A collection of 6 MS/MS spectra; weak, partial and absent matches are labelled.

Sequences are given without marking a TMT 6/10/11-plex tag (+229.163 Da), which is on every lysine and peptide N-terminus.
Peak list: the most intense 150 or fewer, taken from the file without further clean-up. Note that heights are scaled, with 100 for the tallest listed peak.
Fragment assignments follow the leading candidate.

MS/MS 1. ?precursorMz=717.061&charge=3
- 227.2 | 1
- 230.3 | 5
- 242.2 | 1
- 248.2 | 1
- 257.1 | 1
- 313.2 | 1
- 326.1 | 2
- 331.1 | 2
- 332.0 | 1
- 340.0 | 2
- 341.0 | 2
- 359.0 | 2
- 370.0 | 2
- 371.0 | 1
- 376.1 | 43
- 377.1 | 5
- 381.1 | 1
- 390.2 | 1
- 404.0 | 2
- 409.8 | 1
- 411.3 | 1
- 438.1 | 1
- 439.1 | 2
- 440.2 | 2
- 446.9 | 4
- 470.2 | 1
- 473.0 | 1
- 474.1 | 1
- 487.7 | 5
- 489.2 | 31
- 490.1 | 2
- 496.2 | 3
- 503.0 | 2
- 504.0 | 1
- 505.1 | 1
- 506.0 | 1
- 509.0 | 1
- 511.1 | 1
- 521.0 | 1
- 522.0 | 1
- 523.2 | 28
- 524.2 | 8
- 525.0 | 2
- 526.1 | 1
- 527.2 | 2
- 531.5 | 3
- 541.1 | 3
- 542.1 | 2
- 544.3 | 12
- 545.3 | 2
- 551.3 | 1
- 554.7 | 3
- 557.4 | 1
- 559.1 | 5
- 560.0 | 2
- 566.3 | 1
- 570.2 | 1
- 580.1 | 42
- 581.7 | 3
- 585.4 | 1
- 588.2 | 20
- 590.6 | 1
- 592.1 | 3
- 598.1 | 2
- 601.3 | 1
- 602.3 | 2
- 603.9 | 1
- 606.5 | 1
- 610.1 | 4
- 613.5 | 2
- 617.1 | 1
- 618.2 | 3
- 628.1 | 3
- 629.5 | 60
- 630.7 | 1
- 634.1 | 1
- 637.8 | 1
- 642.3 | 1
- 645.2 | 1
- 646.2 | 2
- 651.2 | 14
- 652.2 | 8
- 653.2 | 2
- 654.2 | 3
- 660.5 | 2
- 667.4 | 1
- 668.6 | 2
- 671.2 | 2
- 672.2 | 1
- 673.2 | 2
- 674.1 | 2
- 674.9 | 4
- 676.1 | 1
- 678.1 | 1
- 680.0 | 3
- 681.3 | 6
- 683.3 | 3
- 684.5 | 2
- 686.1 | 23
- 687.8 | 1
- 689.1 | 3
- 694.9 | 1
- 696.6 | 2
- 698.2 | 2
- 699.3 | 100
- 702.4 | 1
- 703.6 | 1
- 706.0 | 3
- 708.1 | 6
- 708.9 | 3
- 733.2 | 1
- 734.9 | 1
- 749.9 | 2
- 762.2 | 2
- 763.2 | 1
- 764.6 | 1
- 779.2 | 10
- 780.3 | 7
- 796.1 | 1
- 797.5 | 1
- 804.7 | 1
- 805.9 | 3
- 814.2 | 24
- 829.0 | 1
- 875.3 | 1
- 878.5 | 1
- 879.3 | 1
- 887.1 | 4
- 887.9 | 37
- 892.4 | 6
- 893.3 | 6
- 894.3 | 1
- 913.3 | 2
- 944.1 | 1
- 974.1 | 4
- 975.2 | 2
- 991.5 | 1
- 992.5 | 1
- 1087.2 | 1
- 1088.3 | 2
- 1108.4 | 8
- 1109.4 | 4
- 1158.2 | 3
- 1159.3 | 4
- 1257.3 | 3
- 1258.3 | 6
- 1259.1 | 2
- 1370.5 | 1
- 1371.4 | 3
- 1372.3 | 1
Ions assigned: 376.1 y1; 523.2 y2; 651.2 y3; 326.1 y3++; 779.2 y4; 892.4 y5; 496.2 y6++; 588.2 y8++; 544.3 b8++; 580.1 b9++; 629.5 b10++; 686.1 b11++; 814.2 b13++; 887.9 b14++; 762.2 y4-NH3; 377.1 y1 M+1; 524.2 y2 M+1; 763.2 y4-NH3 M+1
Leading candidate: E[Dehydrated]FNEDGALAVLQQFK, low / EFNE[Dehydrated]DGALAVLQQFK, very low / EFNED[Dehydrated]GALAVLQQFK, very low
Protein's organism: Homo sapiens

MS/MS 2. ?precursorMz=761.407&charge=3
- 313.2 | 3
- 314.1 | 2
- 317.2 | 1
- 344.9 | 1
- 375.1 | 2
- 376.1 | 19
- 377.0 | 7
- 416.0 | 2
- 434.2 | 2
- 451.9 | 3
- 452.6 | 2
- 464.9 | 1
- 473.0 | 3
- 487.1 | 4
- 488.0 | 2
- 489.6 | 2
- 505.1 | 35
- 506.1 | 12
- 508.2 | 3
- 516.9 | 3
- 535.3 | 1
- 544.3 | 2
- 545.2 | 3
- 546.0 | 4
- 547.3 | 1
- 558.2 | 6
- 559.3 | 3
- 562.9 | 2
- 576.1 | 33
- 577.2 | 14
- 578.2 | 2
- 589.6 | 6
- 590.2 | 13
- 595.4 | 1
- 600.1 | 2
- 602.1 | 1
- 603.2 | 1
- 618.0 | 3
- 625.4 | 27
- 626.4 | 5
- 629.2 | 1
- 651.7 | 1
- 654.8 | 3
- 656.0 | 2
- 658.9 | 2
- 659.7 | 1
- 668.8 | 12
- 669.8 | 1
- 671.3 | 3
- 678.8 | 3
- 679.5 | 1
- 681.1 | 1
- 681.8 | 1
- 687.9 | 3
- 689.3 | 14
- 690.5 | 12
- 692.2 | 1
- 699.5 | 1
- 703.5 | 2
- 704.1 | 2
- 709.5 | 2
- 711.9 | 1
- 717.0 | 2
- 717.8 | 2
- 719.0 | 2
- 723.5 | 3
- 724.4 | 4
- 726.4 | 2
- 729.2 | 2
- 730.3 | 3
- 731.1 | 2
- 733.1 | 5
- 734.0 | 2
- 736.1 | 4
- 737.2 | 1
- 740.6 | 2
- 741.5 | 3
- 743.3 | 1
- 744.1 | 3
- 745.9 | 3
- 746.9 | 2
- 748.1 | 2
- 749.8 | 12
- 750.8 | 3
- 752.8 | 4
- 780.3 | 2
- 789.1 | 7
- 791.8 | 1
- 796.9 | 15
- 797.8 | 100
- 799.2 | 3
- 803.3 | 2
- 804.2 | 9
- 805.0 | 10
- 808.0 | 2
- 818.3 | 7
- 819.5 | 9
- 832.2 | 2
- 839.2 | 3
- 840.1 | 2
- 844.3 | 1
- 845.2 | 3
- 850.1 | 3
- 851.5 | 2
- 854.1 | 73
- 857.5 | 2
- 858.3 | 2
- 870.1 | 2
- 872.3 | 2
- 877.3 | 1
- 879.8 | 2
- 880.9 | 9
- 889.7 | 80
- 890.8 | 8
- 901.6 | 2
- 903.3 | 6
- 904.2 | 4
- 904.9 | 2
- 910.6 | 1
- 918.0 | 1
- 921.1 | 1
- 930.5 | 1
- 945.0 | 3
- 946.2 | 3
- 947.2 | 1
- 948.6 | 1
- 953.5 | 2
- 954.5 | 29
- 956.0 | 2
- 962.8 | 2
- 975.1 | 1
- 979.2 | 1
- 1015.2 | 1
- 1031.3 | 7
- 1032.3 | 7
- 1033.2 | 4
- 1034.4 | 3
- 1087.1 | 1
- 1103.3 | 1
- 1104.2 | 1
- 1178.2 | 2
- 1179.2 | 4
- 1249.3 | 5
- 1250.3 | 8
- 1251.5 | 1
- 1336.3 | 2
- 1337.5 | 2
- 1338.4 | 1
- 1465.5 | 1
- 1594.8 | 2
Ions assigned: 376.1 y1; 505.1 y2; 576.1 y3; 689.3 y4; 818.3 y5; 804.2 b6; 903.3 b7; 1031.3 b8; 590.2 b9++; 625.4 b10++; 668.8 b11++; 797.8 b13++; 854.1 b14++; 889.7 b15++; 487.1 y2-H2O; 671.3 y4-H2O; 880.9 b15-H2O++ or b15-NH3++; 377.0 y1 M+1; 488.0 y2-H2O M+1; 506.1 y2 M+1; 577.2 y3 M+1; 904.2 b7 M+1
Leading candidate: STGE[Dehydrated]AFVQFASQEIAEK, low / ST[Dehydrated]GEAFVQFASQEIAEK, very low / S[Dehydrated]TGEAFVQFASQEIAEK, very low

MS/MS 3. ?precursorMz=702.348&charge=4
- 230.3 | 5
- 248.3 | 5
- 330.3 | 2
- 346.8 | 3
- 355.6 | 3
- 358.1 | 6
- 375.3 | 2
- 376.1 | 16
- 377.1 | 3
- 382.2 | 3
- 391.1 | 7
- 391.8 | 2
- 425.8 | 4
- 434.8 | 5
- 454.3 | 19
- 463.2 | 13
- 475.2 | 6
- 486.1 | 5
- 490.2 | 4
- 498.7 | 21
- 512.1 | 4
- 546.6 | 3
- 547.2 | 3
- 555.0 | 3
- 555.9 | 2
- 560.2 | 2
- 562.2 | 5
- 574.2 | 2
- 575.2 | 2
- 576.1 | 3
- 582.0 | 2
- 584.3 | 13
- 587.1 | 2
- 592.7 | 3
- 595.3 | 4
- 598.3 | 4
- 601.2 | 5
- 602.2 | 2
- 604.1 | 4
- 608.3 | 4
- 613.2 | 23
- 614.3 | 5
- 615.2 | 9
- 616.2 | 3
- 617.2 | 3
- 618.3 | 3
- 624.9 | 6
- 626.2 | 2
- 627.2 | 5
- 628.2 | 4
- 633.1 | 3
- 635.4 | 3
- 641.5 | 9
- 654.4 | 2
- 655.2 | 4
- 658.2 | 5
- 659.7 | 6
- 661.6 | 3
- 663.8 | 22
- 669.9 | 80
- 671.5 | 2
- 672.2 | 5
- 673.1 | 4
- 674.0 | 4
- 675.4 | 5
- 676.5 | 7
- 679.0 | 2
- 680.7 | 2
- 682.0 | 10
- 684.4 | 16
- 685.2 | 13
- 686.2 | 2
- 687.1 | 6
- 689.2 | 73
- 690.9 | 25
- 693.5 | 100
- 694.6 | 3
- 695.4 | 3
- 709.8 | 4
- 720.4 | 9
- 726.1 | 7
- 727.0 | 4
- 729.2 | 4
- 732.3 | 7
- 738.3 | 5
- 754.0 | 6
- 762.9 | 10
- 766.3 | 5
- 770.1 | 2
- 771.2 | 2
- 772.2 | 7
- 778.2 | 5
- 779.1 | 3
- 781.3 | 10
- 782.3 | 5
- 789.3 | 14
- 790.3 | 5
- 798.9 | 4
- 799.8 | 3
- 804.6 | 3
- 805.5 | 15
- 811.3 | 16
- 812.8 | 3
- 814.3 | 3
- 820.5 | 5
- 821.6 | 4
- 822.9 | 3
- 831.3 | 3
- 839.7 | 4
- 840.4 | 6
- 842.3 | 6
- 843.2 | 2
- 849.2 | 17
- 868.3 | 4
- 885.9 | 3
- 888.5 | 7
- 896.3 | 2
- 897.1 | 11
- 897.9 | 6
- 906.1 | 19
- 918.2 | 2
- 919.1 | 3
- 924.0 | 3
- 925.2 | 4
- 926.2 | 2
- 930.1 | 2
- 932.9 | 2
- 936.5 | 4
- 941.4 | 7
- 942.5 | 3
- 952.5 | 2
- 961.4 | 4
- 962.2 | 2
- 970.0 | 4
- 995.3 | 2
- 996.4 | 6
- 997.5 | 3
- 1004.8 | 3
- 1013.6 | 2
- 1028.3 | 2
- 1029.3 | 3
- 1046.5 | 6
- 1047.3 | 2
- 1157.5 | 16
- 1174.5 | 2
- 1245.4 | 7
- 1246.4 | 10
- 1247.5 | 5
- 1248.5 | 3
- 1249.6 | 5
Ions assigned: 376.1 y1; 475.2 y2; 720.4 y5; 762.9 y13++; 849.2 y15++; 906.1 y16++; 613.2 b4; 781.3 b6; 868.3 b7; 463.2 b8++; 996.4 b9; 498.7 b9++; 584.3 b11++; 669.9 b13++; 789.3 y6-H2O; 811.3 y14-H2O++; 1157.5 b23-H2O++; 377.1 y1 M+1; 614.3 b4 M+1; 782.3 b6 M+1; 790.3 y6-H2O M+1; 997.5 b9 M+1
Leading candidate: APNTPASGANGDGS[Dehydrated]M[Oxidation]SQTQSGSTVK, very low / APNTPASGANGD[Dehydrated]GSM[Oxidation]SQTQSGSTVK, very low / APNTPASGANGDGSM[Oxidation]S[Dehydrated]QTQSGSTVK, very low / APNTPASGANGDGSM[Oxidation]SQTQS[Dehydrated]GSTVK, very low

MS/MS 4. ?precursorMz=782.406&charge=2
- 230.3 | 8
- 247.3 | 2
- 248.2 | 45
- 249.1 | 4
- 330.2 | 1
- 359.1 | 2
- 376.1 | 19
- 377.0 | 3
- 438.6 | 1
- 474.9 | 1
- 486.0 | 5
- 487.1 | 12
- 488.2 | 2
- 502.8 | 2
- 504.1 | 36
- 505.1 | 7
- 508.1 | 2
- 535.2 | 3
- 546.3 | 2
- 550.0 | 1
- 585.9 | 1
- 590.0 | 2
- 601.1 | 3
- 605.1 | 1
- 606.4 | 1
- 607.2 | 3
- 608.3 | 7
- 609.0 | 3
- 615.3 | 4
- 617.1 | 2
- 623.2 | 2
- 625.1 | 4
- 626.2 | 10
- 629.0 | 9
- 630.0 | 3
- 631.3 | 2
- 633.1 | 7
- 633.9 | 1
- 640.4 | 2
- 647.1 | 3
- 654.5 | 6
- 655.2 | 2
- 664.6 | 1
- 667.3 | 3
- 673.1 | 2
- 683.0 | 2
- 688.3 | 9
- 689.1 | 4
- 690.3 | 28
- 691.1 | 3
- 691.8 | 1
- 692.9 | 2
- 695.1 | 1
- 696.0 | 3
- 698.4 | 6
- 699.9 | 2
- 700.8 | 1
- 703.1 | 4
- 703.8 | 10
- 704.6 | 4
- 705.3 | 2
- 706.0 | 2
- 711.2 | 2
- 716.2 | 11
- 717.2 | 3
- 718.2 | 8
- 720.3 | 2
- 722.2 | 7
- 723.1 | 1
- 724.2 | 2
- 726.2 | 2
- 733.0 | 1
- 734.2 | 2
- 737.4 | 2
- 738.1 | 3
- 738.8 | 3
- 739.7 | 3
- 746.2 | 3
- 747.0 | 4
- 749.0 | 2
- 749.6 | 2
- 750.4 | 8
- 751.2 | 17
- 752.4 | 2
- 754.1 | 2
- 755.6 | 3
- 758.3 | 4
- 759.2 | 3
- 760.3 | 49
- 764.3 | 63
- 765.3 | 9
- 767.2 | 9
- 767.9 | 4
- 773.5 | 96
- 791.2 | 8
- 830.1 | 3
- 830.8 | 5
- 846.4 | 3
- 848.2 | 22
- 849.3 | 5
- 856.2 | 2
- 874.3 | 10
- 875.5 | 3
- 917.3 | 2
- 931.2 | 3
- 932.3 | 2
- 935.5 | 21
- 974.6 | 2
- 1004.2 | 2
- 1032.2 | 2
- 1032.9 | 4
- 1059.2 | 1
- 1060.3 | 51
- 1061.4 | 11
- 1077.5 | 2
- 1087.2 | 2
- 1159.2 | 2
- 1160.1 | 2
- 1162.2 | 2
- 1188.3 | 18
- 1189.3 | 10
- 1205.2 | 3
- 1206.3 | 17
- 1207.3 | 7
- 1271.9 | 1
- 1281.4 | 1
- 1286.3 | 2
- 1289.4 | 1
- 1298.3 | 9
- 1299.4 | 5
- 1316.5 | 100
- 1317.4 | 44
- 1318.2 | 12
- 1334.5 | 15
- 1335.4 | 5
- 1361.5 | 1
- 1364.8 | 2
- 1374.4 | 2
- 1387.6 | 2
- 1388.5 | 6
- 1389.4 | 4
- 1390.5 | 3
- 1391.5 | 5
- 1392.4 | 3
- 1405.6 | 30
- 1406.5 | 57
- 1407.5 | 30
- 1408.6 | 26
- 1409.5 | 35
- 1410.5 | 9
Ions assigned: 376.1 y1; 504.1 y2; 633.1 y3; 690.3 y4; 791.2 y5; 848.2 y6; 935.5 y7; 629.0 b5; 716.2 b6; 874.3 b8; 931.2 b9; 1060.3 b10; 1188.3 b11; 487.1 y2-NH3; 615.3 y3-H2O; 917.3 y7-H2O; 601.1 a5; 688.3 a6; 773.5 p-H2O++; 377.0 y1 M+1; 488.2 y2-NH3 M+1; 505.1 y2 M+1; 630.0 b5 M+1; 633.9 y3 M+1; 691.1 y4 M+1; 717.2 b6 M+1; 849.3 y6 M+1; 875.5 b8 M+1; 932.3 b9 M+1; 1189.3 b11 M+1
Leading candidate: EGSGS[Dehydrated]SGTGEQK, low / E[Dehydrated]GSGSSGTGEQK, very low / EGS[Dehydrated]GSSGTGEQK, very low

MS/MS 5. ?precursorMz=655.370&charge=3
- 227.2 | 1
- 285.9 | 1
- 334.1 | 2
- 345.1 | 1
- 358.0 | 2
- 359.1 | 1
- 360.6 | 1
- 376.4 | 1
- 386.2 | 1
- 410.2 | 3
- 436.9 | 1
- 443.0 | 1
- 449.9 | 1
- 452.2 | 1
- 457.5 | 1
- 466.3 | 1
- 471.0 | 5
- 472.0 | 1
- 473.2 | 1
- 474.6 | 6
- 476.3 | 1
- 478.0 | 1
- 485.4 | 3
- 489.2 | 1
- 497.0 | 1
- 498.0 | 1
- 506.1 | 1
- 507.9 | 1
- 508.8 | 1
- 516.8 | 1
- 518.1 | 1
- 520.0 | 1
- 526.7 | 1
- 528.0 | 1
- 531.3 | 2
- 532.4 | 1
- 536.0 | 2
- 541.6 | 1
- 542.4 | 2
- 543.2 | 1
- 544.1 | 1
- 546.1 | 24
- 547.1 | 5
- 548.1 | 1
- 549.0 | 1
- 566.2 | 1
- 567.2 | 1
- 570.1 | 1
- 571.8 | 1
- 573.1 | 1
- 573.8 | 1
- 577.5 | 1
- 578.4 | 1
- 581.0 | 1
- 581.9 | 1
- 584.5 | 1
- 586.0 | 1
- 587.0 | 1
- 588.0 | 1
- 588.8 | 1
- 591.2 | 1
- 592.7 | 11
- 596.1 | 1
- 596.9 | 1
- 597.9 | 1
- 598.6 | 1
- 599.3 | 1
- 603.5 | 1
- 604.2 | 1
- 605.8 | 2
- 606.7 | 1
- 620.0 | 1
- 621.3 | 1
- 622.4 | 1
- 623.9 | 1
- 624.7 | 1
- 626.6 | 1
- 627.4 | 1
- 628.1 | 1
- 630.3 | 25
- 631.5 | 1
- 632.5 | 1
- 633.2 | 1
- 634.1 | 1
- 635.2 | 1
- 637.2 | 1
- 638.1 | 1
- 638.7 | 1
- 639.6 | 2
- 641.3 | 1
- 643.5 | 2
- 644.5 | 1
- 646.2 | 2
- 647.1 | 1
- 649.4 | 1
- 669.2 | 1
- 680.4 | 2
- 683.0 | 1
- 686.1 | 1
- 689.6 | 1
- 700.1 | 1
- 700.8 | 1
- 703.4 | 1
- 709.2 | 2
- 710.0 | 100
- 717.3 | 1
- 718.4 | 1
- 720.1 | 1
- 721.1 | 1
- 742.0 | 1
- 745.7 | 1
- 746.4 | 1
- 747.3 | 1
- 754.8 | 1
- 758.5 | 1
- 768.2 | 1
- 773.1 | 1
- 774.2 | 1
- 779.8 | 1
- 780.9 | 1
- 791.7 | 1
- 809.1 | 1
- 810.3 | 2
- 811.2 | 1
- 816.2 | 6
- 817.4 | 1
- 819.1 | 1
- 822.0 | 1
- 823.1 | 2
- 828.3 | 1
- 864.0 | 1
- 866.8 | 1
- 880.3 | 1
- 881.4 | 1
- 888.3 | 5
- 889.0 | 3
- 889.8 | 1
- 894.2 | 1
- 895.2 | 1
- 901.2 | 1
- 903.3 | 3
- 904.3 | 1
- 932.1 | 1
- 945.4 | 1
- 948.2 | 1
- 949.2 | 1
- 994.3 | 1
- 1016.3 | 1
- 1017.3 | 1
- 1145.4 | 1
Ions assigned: 546.1 y5; 903.3 y6; 410.2 b5++; 474.6 b6++; 531.3 b7++; 710.0 b8++; 888.3 b11++; 547.1 y5 M+1; 904.3 y6 M+1
Leading candidate: TFNQVEIKPEMIG, very high
Protein's organism: Homo sapiens

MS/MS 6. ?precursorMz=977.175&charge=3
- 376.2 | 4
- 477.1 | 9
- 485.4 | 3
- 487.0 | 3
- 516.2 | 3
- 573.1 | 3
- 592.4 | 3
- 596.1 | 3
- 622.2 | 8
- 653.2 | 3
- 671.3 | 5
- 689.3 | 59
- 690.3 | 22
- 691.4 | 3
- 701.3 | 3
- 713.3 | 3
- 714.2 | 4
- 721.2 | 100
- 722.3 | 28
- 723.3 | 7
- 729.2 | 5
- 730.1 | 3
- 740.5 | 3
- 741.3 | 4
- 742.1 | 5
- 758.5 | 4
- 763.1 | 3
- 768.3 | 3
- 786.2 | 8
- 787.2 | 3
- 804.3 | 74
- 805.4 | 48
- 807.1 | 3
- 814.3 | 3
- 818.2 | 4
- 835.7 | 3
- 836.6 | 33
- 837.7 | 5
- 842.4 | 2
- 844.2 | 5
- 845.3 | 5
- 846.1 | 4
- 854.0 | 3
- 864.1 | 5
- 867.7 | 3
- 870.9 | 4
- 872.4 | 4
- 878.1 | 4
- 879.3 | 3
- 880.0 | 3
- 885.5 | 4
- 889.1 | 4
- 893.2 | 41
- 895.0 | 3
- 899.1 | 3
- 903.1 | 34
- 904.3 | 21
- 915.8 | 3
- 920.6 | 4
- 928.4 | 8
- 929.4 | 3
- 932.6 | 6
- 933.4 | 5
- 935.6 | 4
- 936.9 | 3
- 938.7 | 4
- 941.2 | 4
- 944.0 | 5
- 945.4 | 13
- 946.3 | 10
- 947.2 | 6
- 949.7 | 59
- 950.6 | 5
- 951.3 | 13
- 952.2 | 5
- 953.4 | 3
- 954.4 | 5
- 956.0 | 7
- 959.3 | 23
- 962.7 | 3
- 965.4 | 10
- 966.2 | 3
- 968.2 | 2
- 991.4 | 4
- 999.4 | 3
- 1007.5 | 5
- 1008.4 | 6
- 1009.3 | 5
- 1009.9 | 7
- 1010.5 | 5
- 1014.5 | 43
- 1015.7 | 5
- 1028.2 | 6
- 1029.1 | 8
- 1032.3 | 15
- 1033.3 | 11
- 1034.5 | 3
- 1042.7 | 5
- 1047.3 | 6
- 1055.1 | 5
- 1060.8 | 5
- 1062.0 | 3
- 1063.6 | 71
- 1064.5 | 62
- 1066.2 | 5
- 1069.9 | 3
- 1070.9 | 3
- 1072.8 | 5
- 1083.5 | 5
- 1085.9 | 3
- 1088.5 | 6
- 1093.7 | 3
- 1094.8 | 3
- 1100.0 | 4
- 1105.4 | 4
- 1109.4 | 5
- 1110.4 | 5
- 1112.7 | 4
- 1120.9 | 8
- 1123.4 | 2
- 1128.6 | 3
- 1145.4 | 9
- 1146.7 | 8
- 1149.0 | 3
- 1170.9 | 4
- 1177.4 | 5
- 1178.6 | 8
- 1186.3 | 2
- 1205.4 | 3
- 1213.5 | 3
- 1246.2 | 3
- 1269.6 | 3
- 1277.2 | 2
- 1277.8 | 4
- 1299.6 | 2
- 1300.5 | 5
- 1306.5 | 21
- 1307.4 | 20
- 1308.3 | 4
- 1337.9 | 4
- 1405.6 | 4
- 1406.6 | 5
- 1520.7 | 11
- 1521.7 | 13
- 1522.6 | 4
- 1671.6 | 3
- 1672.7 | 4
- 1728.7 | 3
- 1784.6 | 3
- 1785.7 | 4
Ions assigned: 376.2 y1; 477.1 y2; 689.3 y4; 804.3 y5; 903.1 y6; 1032.3 y7; 1145.4 y8; 951.3 y15++; 622.2 b3; 721.2 b4; 818.2 b5; 1299.6 b10; 836.6 b13++; 893.2 b14++; 949.7 b15++; 1014.5 b16++; 1063.6 b17++; 1120.9 b18++; 786.2 y5-H2O; 690.3 y4 M+1; 722.3 b4 M+1; 805.4 y5 M+1; 1033.3 y7 M+1
Leading candidate: DNYVPE[Dehydrated]VSALDQEIIEVDPDTK, moderate / DNYVPEVS[Dehydrated]ALDQEIIEVDPDTK, very low / DNYVPEVSALD[Dehydrated]QEIIEVDPDTK, very low

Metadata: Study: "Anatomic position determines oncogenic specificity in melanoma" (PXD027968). Organism of origin: Homo sapiens. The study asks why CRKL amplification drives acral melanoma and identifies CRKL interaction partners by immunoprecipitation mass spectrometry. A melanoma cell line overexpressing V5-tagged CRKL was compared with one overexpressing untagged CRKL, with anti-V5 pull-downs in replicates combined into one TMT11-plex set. Sample conditions: strain: WM3918; material: melanoma cells; genotype: CRKL overexpression; extract: anti-V5 immunoprecipitation; multiplexed groups: V5-tagged CRKL bait (6 replicates) and untagged CRKL control (5 replicates). The protease here was trypsin. Data were collected with CID fragmentation on Orbitrap Fusion Lumos. Expect fragment mass errors of up to 0.5 m/z.